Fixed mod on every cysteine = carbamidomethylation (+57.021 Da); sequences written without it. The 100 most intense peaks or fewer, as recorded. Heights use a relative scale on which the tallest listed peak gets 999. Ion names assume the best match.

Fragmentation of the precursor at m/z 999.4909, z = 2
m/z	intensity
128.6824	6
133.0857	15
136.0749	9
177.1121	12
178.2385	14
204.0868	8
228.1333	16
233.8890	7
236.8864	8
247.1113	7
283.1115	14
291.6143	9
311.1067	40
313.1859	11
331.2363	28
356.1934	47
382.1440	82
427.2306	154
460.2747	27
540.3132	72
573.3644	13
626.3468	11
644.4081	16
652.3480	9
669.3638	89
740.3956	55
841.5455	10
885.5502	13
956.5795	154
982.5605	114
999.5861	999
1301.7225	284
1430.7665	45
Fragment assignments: 136.07 [imm(Y)], 283.11 [a2], 311.11 [b2], 313.19 [int AQI], 382.14 [b3], 1301.72 [y11], 1430.77 [y12]
Proposed sequence: M[+15.9949]YAWEPSFEAQILQIR
Confidence in the match: 90%
PTMs: oxidation on M1
Error: -2.2 ppm
Intensity explained: 20%
Backbone bonds with an ion: 4 of 15
Protein match: ABC-type glutathione-S-conjugate transporter (LOC113497341, A0A7E5VWF1)
Protein positions: 503-518
Organism: Trichoplusia ni

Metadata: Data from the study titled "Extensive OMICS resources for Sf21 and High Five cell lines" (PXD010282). The study covers Spodoptera frugiperda and Trichoplusia ni. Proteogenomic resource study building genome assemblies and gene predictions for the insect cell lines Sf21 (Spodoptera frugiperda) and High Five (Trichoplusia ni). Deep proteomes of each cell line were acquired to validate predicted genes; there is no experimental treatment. The sample: strain: High Five; material: cells; extract: tryptic peptides, high pH reversed-phase prefractionated; method: MaxQuant Andromeda peak list, HCD FTMS. Peptides were produced with trypsin as the protease. These are deconvoluted peaks, so an ion of higher charge, the precursor included, can appear at its 1+ m/z.